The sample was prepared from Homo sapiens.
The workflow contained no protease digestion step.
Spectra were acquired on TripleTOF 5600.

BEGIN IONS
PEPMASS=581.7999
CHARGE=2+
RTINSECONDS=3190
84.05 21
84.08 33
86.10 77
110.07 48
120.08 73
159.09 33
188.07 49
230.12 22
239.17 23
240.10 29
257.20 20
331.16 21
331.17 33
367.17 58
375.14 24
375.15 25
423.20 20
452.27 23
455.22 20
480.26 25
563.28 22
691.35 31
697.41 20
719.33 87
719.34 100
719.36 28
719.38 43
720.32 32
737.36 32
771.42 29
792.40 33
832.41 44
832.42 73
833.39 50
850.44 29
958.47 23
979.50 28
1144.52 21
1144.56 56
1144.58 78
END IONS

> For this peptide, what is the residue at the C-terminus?
It is phenylalanine (F).

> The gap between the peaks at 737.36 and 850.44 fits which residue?
The peaks are 113.08 apart, matching leucine or isoleucine (L/I) with residue mass 113.08.

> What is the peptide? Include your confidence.
QEITQHLFF
Chance of being right: 99%
Other contenders: nothing close

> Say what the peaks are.
110.07 (imm. H); 120.08 (imm. F); 230.12 (a2); 240.10 (b2-H2O); 367.17 (int. TQH); 455.22 (b4-NH3); 480.26 (int. ITQH); 691.35 (y5); 719.34 (b6-H2O); 720.32 (b6-NH3); 737.36 (b6); 792.40 (y6); 832.42 (b7-H2O); 850.44 (b7); 979.50 (b8-H2O)

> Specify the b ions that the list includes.
b6 and b7.

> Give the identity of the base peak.
The ion observed at m/z 719.34 is b6-H2O. It represents the first 6 residues (QEITQH), charge 1+ after loss of water.

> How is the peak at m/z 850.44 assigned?
m/z 850.44 is identified as b7, representing the first 7 residues (QEITQHL), charge 1+.